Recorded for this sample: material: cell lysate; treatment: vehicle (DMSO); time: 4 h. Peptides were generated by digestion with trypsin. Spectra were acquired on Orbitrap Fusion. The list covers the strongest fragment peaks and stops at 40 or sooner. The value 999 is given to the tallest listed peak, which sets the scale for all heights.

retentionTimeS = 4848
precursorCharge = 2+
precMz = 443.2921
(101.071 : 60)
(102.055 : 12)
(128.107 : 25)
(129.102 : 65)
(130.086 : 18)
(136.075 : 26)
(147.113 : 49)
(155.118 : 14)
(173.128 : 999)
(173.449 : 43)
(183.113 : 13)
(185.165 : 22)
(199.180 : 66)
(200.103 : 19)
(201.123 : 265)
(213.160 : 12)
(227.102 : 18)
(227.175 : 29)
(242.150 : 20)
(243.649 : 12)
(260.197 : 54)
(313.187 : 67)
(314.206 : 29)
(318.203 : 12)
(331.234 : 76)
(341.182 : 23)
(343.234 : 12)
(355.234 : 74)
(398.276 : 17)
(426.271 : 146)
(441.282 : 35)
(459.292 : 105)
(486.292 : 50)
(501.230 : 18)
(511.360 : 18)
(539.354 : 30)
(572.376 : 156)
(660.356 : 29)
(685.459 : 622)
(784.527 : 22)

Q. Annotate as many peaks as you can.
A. 147.113 [y1 +K], 260.197 [y2 +L], 331.234 [y3 +A], 459.292 [y4 +Q], 572.376 [y5 +I], 685.459 [y6 +L], 343.234 [y6++], 784.527 [y7 +V], 201.123 [b2 +TV], 314.206 [b3 +L], 129.102 [y1-H2O], 130.086 [y1-NH3], 441.282 [y4-H2O], 183.113 [b2-H2O], 173.128 [a2], 185.165 [int. VL-CO], 199.180 [int. LI-CO], 200.103 [int. QA], 213.160 [int. VL], 227.175 [int. LI], 242.150 [int. IQ], 313.187 [int. IQA], 355.234 [int. LIQ], 426.271 [int. LIQA], 101.071 [imm. Q]

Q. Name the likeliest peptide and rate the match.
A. TVLIQALK
How sure: confident, 99%